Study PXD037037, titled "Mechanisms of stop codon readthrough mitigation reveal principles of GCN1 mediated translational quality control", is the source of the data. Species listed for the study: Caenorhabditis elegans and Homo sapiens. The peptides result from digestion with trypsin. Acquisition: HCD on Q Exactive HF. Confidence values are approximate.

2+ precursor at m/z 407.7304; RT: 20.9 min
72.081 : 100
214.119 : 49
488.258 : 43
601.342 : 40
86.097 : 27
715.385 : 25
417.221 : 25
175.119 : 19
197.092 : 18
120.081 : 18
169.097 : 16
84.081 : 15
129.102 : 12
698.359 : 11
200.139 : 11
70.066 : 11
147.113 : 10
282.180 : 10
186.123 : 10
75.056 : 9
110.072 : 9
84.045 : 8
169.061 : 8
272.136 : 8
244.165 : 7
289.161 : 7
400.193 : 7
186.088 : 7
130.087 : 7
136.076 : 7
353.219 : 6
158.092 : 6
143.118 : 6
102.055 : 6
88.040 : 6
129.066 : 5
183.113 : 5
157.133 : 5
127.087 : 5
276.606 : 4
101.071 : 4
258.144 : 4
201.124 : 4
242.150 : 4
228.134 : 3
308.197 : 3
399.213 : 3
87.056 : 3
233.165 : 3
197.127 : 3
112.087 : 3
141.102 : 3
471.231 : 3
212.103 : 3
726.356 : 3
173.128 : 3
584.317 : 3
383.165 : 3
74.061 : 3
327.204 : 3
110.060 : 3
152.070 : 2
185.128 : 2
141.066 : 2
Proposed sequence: VNLAQNR
Confidence: 99%
PTMs: none; Elemental formula: C33H59N13O11; Calculated mass: 813.4457 Da; Precursor mass error: +0.7 ppm; Share of listed intensity explained: 66%; Bond coverage: 6 of 6; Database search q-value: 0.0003; Source protein: RRM domain-containing protein (rbm-3.2, O45713); Species: Caenorhabditis elegans; Precursor neutral mass: 813.446 Da; Order not shown by the fragments: none
Assigned peaks:
72.081,Imm-V
214.119,b2
488.258,y4
601.342,y5
86.097,Imm-L/I
715.385,y6
417.221,y3
175.119,y1
197.092,b2-17
698.359,y6-17
200.139,int. NL-28
186.123,a2
84.045,Imm-Q-17
272.136,y2-17
289.161,y2
400.193,y3-17
158.092,y1-17
157.133,int. LA-28
101.071,Imm-Q
228.134,int. NL
399.213,p-17^2+
87.056,Imm-N
112.087,Imm-R-17
471.231,y4-17
584.317,y5-17
327.204,b3
185.128,int. LA